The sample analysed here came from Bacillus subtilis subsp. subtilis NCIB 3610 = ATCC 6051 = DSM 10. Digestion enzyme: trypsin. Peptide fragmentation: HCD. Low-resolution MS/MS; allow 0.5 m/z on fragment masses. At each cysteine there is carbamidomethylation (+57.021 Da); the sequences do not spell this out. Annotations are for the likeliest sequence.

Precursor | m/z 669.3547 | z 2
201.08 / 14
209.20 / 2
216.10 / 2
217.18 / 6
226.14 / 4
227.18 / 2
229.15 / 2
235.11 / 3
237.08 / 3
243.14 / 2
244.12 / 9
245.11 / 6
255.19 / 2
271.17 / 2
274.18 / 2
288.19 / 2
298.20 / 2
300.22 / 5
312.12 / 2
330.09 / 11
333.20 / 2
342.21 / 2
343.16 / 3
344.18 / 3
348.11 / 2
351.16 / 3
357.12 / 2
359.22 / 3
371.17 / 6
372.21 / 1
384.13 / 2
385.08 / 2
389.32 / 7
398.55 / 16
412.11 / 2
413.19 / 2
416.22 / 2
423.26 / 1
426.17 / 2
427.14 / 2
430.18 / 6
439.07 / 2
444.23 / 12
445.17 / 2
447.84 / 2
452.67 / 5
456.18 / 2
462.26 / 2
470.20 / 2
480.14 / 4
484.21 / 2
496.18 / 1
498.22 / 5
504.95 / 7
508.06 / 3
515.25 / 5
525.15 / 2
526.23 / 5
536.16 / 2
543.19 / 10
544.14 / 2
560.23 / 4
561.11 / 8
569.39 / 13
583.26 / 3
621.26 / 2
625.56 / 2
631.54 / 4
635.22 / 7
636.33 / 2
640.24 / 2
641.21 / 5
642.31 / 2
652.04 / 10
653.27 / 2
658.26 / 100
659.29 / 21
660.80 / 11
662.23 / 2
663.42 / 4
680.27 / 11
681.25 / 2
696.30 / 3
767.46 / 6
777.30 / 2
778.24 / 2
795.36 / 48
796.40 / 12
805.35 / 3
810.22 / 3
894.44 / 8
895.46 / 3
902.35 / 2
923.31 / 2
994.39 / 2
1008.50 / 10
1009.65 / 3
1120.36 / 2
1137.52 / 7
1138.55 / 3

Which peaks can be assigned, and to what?
y3 +ALR = 359.22, y4 +A = 430.18, y6 +PM = 658.26, y7 +H = 795.36, y7^2+ = 398.55, y8 +V = 894.44, y9 +N = 1008.50, y10 +E = 1137.52, y10^2+ = 569.39, b2 +SL = 201.08, b3 +E = 330.09, b4 +N = 444.23, b5 +V = 543.19, b6 +H = 680.27, b7 +P = 777.30, y2-NH3 = 271.17, y3-NH3 = 342.21, y4-NH3 = 413.19, b4-H2O = 426.17, b5-H2O = 525.15, b5-NH3 = 526.23, a5 = 515.25, b4 13C = 445.17, y6 13C = 659.29, b6 13C = 681.25, y7 13C = 796.40, y8 13C = 895.46, y9 13C = 1009.65, y10 13C = 1138.55

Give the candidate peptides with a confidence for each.
SLENVHPMAALR
Reliability: 99%

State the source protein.
Citrate synthase 2 (citZ, P39120), residues 84 to 95.

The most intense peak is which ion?
The m/z 658.26 peak is y6, meaning the last 6 residues (PMAALR), charge 1+.